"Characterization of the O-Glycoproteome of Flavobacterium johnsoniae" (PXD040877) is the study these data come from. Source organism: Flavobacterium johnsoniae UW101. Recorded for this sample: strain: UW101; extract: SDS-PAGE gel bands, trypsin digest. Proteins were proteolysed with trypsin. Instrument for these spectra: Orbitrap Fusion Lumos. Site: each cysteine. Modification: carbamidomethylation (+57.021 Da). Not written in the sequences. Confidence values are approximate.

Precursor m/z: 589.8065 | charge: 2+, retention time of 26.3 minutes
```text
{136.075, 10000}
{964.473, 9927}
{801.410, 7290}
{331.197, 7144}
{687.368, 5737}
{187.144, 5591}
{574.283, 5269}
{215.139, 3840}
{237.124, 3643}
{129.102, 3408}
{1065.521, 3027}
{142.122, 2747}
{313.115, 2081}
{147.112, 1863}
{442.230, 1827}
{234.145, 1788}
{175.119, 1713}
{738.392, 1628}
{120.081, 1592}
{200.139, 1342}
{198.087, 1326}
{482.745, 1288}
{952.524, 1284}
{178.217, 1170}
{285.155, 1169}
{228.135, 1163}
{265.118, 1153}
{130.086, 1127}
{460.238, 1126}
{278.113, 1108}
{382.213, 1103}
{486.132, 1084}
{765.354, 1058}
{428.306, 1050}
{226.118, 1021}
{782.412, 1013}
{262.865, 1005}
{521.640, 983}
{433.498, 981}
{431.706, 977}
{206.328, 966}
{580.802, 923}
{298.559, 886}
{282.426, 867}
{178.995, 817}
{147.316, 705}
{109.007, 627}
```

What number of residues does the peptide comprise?
It has 10 residues.

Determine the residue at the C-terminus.
Lysine (K)

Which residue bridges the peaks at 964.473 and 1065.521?
The gap amounts to 101.048; the matching residue is threonine (T) at residue mass 101.048.

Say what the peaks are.
mz,ion
147.112,y1 +K
234.145,y2 +S
331.197,y3 +P
460.238,y4 +E
574.283,y5 +N
687.368,y6 +L
801.410,y7 +N
964.473,y8 +Y
482.745,y8++
1065.521,y9 +T
215.139,b2 +LT
129.102,y1-H2O
130.086,y1-NH3
442.230,y4-H2O
187.144,a2
580.802,parent-H2O++
200.139,int. NL-CO
228.135,int. NL
237.124,int. TY-CO
265.118,int. TY
278.113,int. YN
136.075,immonium Y

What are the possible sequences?
1) LTYNLNEPSK (almost certain)